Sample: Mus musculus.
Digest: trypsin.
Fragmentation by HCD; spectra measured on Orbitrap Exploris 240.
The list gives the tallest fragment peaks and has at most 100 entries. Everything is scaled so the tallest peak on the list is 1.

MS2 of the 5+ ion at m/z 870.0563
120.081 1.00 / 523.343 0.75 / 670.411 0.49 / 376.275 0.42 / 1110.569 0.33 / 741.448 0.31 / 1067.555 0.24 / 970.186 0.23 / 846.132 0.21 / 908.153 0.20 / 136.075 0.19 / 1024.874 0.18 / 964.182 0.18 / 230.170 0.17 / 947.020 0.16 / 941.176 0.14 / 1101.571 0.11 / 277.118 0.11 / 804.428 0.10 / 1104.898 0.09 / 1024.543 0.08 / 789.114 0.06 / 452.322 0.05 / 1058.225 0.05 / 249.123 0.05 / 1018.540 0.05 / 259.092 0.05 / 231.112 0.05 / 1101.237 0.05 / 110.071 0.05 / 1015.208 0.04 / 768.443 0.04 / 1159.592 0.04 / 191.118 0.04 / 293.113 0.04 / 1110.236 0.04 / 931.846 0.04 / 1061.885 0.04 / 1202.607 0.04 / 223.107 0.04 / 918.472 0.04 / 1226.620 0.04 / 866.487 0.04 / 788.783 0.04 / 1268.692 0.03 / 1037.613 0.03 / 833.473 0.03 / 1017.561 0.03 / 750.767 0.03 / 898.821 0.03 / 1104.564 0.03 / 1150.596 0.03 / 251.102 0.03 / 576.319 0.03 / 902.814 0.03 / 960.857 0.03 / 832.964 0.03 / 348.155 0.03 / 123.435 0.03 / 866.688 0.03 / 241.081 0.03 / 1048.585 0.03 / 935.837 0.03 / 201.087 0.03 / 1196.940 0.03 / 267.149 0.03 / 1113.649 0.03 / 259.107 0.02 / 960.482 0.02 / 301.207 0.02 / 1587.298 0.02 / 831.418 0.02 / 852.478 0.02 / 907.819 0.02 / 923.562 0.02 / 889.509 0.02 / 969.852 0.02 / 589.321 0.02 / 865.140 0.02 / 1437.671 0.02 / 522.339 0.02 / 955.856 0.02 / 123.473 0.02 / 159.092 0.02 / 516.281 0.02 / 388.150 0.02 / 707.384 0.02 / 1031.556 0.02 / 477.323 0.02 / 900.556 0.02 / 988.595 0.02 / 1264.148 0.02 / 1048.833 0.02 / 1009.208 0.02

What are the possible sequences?
[TMT6plex]-ASSTLDNLFK[TMT6plex]ELDK[TMT6plex]NGDGEVSYEEFEAFFK[TMT6plex]
P(correct): 99%

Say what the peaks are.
[(120.081, "imm. F"), (136.075, "imm. Y"), (201.087, "internal EA"), (223.107, "internal SY-CO"), (230.170, "cleaved tag"), (241.081, "internal EE-H2O"), (249.123, "internal EF-CO"), (251.102, "internal SY"), (259.092, "internal EE"), (259.107, "internal EF-H2O"), (277.118, "internal EF"), (293.113, "internal YE"), (301.207, "b1"), (348.155, "internal FEA"), (376.275, "y1"), (523.343, "y2"), (576.319, "b4"), (670.411, "y3"), (741.448, "y4"), (750.767, "b14+++"), (768.443, "b10++"), (788.783, "b15+++"), (789.114, "b15+++ isotope"), (804.428, "b6"), (832.964, "b11++"), (833.473, "b11++ isotope"), (846.132, "b17+++"), (852.478, "y5-H2O"), (865.140, "b18+++"), (889.509, "b12++"), (908.153, "b19+++"), (918.472, "b7"), (941.176, "b20+++"), (947.020, "b13++"), (970.186, "b21+++"), (1017.561, "y6"), (1024.543, "b22+++"), (1024.874, "b22+++ isotope"), (1031.556, "b8"), (1067.555, "b23+++"), (1110.569, "b24+++"), (1159.592, "b25+++"), (1202.607, "b26+++"), (1268.692, "b17++")]

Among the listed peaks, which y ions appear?
y1, y2, y3, y4 and y6.

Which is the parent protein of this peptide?
Protein S100-G (S100g, P97816), residues 46 to 75.